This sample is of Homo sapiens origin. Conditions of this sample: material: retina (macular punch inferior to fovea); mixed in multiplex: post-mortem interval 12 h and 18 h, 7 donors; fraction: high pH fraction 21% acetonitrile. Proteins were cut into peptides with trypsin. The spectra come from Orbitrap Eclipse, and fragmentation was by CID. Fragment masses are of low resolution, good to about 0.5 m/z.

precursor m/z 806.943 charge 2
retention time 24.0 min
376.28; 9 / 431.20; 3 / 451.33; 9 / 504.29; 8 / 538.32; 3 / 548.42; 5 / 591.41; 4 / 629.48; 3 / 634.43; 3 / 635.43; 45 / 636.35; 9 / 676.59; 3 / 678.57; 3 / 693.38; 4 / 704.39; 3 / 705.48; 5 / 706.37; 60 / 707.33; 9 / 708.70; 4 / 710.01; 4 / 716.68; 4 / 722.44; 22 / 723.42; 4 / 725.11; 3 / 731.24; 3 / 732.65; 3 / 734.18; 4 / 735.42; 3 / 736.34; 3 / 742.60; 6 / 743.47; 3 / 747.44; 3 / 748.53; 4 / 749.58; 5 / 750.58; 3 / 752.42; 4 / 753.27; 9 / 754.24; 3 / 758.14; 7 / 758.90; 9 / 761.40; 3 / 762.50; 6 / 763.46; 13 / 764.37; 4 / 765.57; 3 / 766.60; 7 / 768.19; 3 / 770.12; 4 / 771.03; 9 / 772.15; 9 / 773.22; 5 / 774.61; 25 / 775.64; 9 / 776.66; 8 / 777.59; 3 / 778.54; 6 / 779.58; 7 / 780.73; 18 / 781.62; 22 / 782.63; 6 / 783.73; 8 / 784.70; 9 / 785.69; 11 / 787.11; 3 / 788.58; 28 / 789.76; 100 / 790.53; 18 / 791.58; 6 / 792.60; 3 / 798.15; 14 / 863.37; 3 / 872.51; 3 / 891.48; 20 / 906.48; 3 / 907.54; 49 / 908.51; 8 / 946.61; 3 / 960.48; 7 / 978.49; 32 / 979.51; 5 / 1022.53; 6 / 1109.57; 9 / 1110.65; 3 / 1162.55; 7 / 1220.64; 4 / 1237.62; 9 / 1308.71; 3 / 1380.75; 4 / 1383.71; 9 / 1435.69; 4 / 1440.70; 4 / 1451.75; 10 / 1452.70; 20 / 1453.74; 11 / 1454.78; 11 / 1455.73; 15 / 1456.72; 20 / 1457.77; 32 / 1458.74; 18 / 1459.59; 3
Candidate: (+304.21)-AQSDGQSPSK(+304.21), high
Formula: C55[13C]14H115N15[15N]4O24; Intensity explained: 38%; Bond coverage: 9 of 9; Order not shown by the fragments: none
Fragment annotation:
* 451.33 = y(1)
* 538.32 = y(2)
* 635.43 = y(3)
* 722.44 = y(4)
* 907.54 = y(6)
* 1022.53 = y(7)
* 1109.57 = y(8)
* 1237.62 = y(9)
* 376.28 = b(1)
* 504.29 = b(2)
* 591.41 = b(3)
* 706.37 = b(4)
* 763.46 = b(5)
* 891.48 = b(6)
* 978.49 = b(7)
* 1162.55 = b(9)
* 704.39 = y(4)-H2O
* 705.48 = y(4)-NH3
* 1220.64 = y(9)-NH3
* 960.48 = b(7)-H2O
* 798.15 = precursor-H2O^2
* 636.35 = y(3) isotope
* 707.33 = b(4) isotope
* 723.42 = y(4) isotope
* 764.37 = b(5) isotope
* 908.51 = y(6) isotope
* 979.51 = b(7) isotope
* 1110.65 = y(8) isotope